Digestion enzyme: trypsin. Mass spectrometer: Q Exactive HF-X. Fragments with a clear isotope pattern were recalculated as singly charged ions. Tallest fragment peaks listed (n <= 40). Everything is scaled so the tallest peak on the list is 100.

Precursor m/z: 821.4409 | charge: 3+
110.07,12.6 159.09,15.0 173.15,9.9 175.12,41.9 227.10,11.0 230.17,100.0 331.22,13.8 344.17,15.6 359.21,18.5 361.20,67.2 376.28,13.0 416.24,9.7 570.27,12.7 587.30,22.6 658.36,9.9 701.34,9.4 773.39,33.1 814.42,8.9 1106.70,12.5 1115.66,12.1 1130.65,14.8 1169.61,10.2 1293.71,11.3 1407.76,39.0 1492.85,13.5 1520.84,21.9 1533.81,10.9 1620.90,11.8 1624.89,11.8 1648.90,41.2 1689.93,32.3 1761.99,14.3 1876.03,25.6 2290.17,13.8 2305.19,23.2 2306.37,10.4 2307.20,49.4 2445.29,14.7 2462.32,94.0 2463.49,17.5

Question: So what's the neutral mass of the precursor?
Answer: It comes to 2461.301 Da, via (m/z − 1.00728) × 3.

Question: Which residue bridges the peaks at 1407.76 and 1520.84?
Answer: The difference is 113.08, which corresponds to leucine or isoleucine (L/I), residue mass 113.08.

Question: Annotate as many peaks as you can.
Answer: whole tag at 230.17, precursor at 2462.32, y2 at 361.20, y1 at 175.12, b10 at 1648.90, b8 at 1407.76, b5 at 773.39, y11 at 1689.93, b12 at 1876.03, y4 at 587.30, b9 at 1520.84, b1 at 359.21, y2-NH3 at 344.17, imm(W) at 159.09, b6 at 1130.65, b11 at 1761.99, a1 at 331.22, a9 at 1492.85, y4-NH3 at 570.27, a10 at 1620.90, b7 at 1293.71, int(PE) at 227.10, y9 at 1169.61, b4 at 658.36, b2 at 416.24, y5 at 701.34, y6 at 814.42

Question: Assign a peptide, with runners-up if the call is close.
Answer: {"(+229.16)-EGLEDK(+229.16)YNLQLNPEWR": "secure"}

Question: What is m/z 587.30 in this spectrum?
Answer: m/z: 587.30 | Ion: y4 | Description: the last 4 residues (PEWR), charge 1+

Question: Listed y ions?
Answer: y1, y2, y4, y5, y6, y9 and y11.

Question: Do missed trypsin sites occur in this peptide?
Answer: 1 altogether: after K6.

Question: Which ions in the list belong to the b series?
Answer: b1, b2, b4, b5, b6, b7, b8, b9, b10, b11 and b12.